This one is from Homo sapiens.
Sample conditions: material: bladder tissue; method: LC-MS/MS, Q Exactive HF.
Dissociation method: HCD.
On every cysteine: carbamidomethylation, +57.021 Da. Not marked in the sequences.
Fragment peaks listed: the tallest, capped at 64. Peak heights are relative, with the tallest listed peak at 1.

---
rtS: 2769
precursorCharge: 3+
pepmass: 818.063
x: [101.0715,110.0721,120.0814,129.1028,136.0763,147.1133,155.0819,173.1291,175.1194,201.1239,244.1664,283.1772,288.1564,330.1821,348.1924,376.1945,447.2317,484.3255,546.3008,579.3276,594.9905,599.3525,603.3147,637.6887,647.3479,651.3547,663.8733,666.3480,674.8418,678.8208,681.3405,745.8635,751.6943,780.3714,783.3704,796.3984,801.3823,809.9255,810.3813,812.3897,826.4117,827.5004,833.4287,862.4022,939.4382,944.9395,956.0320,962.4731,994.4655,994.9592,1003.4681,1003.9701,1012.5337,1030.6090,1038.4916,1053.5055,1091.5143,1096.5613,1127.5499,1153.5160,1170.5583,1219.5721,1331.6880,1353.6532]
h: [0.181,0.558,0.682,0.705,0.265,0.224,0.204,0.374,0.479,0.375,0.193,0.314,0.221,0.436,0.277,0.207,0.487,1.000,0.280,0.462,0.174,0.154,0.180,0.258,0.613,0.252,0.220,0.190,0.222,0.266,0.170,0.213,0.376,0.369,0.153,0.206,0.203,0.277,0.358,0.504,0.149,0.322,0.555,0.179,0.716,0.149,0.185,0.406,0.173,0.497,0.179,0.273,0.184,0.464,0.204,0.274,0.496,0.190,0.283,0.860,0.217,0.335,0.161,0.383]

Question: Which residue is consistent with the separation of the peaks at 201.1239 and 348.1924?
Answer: Difference 147.0685, in line with phenylalanine (F) (residue mass 147.0684).

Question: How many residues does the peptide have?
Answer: Its length is 21 residues.

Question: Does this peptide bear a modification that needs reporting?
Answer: No.

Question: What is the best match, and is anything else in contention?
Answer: ISFVQHQQQHQEEWTVAGSGR, probability 99%

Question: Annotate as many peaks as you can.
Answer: 939.4382 is y16(2+), 120.0814 is immonium F, 647.3479 is y7, 110.0721 is immonium H, 833.4287 is y8, 812.3897 is prec-17(3+), 994.9592 is b16-17(2+), 1091.5143 is y10, 447.2317 is y5, 175.1194 is y1, 330.1821 is b3-18, 962.4731 is y9, 201.1239 is b2, 173.1291 is a2, 780.3714 is y20(3+), 810.3813 is b13(2+), 1219.5721 is y11, 546.3008 is y6, 348.1924 is b3, 678.8208 is y12(2+), 745.8635 is b12(2+), 376.1945 is y4, 801.3823 is b13-18(2+), 1096.5613 is b9, 101.0715 is immonium Q, 862.4022 is y15-17(2+), 681.3405 is b11(2+), 944.9395 is b15-18(2+)